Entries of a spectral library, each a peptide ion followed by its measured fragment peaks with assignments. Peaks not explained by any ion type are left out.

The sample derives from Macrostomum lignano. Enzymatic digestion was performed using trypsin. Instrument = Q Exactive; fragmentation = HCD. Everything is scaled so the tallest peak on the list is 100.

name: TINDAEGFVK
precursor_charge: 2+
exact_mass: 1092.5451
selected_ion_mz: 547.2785
peakList:
  - {Mz: 102.055, rel: 3, assignment: "imm(E)"}
  - {Mz: 120.081, rel: 9, assignment: "imm(F)"}
  - {Mz: 129.102, rel: 12, assignment: "y1-H2O"}
  - {Mz: 130.086, rel: 4, assignment: "y1-NH3"}
  - {Mz: 147.113, rel: 9, assignment: "y1"}
  - {Mz: 187.144, rel: 100, assignment: "a2"}
  - {Mz: 215.140, rel: 10, assignment: "b2"}
  - {Mz: 230.077, rel: 4, assignment: "internal ND"}
  - {Mz: 246.180, rel: 4, assignment: "y2"}
  - {Mz: 301.113, rel: 4, assignment: "internal NDA"}
  - {Mz: 450.271, rel: 8, assignment: "y4"}
  - {Mz: 579.313, rel: 3, assignment: "y5"}
  - {Mz: 650.354, rel: 10, assignment: "y6"}
  - {Mz: 765.379, rel: 4, assignment: "y7"}
  - {Mz: 862.390, rel: 3, assignment: "y8-NH3"}
  - {Mz: 879.421, rel: 14, assignment: "y8"}
Probability correct: 99%

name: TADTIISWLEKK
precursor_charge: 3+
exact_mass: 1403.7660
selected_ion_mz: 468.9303
peakList:
  - {Mz: 102.055, rel: 17, assignment: "imm(E)"}
  - {Mz: 129.102, rel: 100, assignment: "y1-H2O"}
  - {Mz: 130.086, rel: 19, assignment: "y1-NH3"}
  - {Mz: 145.097, rel: 84, assignment: "a2"}
  - {Mz: 147.113, rel: 25, assignment: "y1"}
  - {Mz: 159.092, rel: 28, assignment: "imm(W)"}
  - {Mz: 173.092, rel: 28, assignment: "b2"}
  - {Mz: 270.109, rel: 9, assignment: "b3-H2O"}
  - {Mz: 275.208, rel: 21, assignment: "y2"}
  - {Mz: 288.119, rel: 15, assignment: "b3"}
  - {Mz: 371.156, rel: 10, assignment: "b4-H2O"}
  - {Mz: 386.240, rel: 10, assignment: "y3-H2O"}
  - {Mz: 387.203, rel: 10, assignment: "internal ISW"}
  - {Mz: 389.167, rel: 8, assignment: "b4"}
  - {Mz: 404.251, rel: 11, assignment: "y3"}
  - {Mz: 517.335, rel: 12, assignment: "y4"}
  - {Mz: 703.414, rel: 9, assignment: "y5"}
  - {Mz: 790.446, rel: 27, assignment: "y6"}
  - {Mz: 903.531, rel: 19, assignment: "y7"}
Probability correct: 99%

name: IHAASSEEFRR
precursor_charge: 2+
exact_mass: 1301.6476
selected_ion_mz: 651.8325
peakList:
  - {Mz: 110.072, rel: 39, assignment: "imm(H)"}
  - {Mz: 112.087, rel: 8, assignment: "imm(R-NH3)"}
  - {Mz: 157.109, rel: 6, assignment: "y1-H2O"}
  - {Mz: 175.119, rel: 69, assignment: "y1"}
  - {Mz: 181.108, rel: 6, assignment: "internal HA-CO"}
  - {Mz: 209.104, rel: 19, assignment: "internal HA"}
  - {Mz: 223.156, rel: 27, assignment: "a2"}
  - {Mz: 251.150, rel: 100, assignment: "b2"}
  - {Mz: 322.187, rel: 47, assignment: "b3"}
  - {Mz: 393.225, rel: 9, assignment: "b4"}
  - {Mz: 478.289, rel: 10, assignment: "y3"}
  - {Mz: 526.760, rel: 19, assignment: "y9²⁺"}
  - {Mz: 586.283, rel: 6, assignment: "y10-H2O²⁺"}
  - {Mz: 586.777, rel: 25, assignment: "y10-NH3²⁺"}
  - {Mz: 595.289, rel: 70, assignment: "y10²⁺"}
  - {Mz: 607.331, rel: 6, assignment: "y4"}
  - {Mz: 642.827, rel: 19, assignment: "prec-H2O²⁺"}
  - {Mz: 643.322, rel: 26, assignment: "prec-NH3²⁺"}
  - {Mz: 807.365, rel: 6, assignment: "b8-H2O"}
  - {Mz: 825.373, rel: 9, assignment: "b8"}
  - {Mz: 893.413, rel: 7, assignment: "y7-NH3"}
  - {Mz: 910.438, rel: 9, assignment: "y7"}
  - {Mz: 964.449, rel: 15, assignment: "y8-NH3"}
  - {Mz: 981.476, rel: 12, assignment: "y8"}
  - {Mz: 1034.501, rel: 6, assignment: "y9-H2O"}
  - {Mz: 1035.486, rel: 32, assignment: "y9-NH3"}
  - {Mz: 1052.513, rel: 29, assignment: "y9"}
  - {Mz: 1128.542, rel: 11, assignment: "b10"}
Probability correct: 99%

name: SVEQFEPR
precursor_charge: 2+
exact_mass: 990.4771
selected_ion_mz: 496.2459
peakList:
  - {Mz: 102.055, rel: 7, assignment: "imm(E)"}
  - {Mz: 120.081, rel: 14, assignment: "imm(F)"}
  - {Mz: 158.092, rel: 3, assignment: "y1-NH3"}
  - {Mz: 159.113, rel: 100, assignment: "a2"}
  - {Mz: 169.097, rel: 4, assignment: "b2-H2O"}
  - {Mz: 175.119, rel: 14, assignment: "y1"}
  - {Mz: 187.108, rel: 17, assignment: "b2"}
  - {Mz: 240.098, rel: 10, assignment: "internal EQ-H2O"}
  - {Mz: 255.145, rel: 15, assignment: "y2-NH3"}
  - {Mz: 258.108, rel: 5, assignment: "internal EQ"}
  - {Mz: 272.172, rel: 53, assignment: "y2"}
  - {Mz: 277.119, rel: 5, assignment: "internal FE"}
  - {Mz: 383.200, rel: 4, assignment: "y3-H2O"}
  - {Mz: 401.215, rel: 4, assignment: "y3"}
  - {Mz: 548.284, rel: 16, assignment: "y4"}
  - {Mz: 676.344, rel: 11, assignment: "y5"}
  - {Mz: 787.372, rel: 3, assignment: "y6-H2O"}
  - {Mz: 805.385, rel: 20, assignment: "y6"}
Probability correct: 99%

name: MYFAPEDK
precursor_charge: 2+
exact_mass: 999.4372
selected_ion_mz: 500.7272
peakList:
  - {Mz: 104.053, rel: 47, assignment: "imm(M)"}
  - {Mz: 120.081, rel: 23, assignment: "imm(F)"}
  - {Mz: 129.102, rel: 37, assignment: "y1-H2O"}
  - {Mz: 130.086, rel: 7, assignment: "y1-NH3"}
  - {Mz: 136.076, rel: 40, assignment: "imm(Y)"}
  - {Mz: 147.113, rel: 12, assignment: "y1"}
  - {Mz: 169.097, rel: 7, assignment: "internal AP"}
  - {Mz: 199.108, rel: 8, assignment: "internal PE-CO"}
  - {Mz: 227.103, rel: 13, assignment: "internal PE"}
  - {Mz: 262.140, rel: 38, assignment: "y2"}
  - {Mz: 267.116, rel: 100, assignment: "a2"}
  - {Mz: 295.111, rel: 16, assignment: "b2"}
  - {Mz: 342.130, rel: 28, assignment: "internal PED"}
  - {Mz: 373.172, rel: 8, assignment: "y3-H2O"}
  - {Mz: 470.225, rel: 9, assignment: "y4-H2O"}
  - {Mz: 488.235, rel: 86, assignment: "y4"}
  - {Mz: 559.273, rel: 21, assignment: "y5"}
  - {Mz: 706.341, rel: 20, assignment: "y6"}
  - {Mz: 869.404, rel: 7, assignment: "y7"}
Probability correct: 99%

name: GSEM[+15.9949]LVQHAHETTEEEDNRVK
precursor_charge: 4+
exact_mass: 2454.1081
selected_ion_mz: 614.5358
peakList:
  - {Mz: 102.055, rel: 100, assignment: "imm(E)"}
  - {Mz: 110.072, rel: 56, assignment: "imm(H)"}
  - {Mz: 117.066, rel: 32, assignment: "a2"}
  - {Mz: 127.050, rel: 30, assignment: "b2-H2O"}
  - {Mz: 129.102, rel: 52, assignment: "y1-H2O"}
  - {Mz: 130.086, rel: 26, assignment: "y1-NH3"}
  - {Mz: 145.061, rel: 32, assignment: "b2"}
  - {Mz: 147.113, rel: 32, assignment: "y1"}
  - {Mz: 256.093, rel: 39, assignment: "b3-H2O"}
  - {Mz: 258.666, rel: 30, assignment: "y4²⁺"}
  - {Mz: 259.075, rel: 27, assignment: "internal EM[+15.9949]-H2O"}
  - {Mz: 277.086, rel: 19, assignment: "internal EM[+15.9949]"}
  - {Mz: 403.128, rel: 20, assignment: "b4-H2O"}
  - {Mz: 516.326, rel: 49, assignment: "y4"}
  - {Mz: 602.280, rel: 19, assignment: "y10-NH3²⁺"}
  - {Mz: 631.352, rel: 37, assignment: "y5"}
  - {Mz: 641.305, rel: 32, assignment: "y16³⁺"}
  - {Mz: 679.000, rel: 27, assignment: "y17³⁺"}
  - {Mz: 743.842, rel: 27, assignment: "y12²⁺"}
  - {Mz: 760.396, rel: 30, assignment: "y6"}
  - {Mz: 779.360, rel: 23, assignment: "y13²⁺"}
  - {Mz: 847.888, rel: 22, assignment: "y14²⁺"}
  - {Mz: 889.440, rel: 32, assignment: "y7"}
  - {Mz: 903.410, rel: 18, assignment: "y15-NH3²⁺"}
  - {Mz: 1018.483, rel: 20, assignment: "y8"}
Probability correct: 99%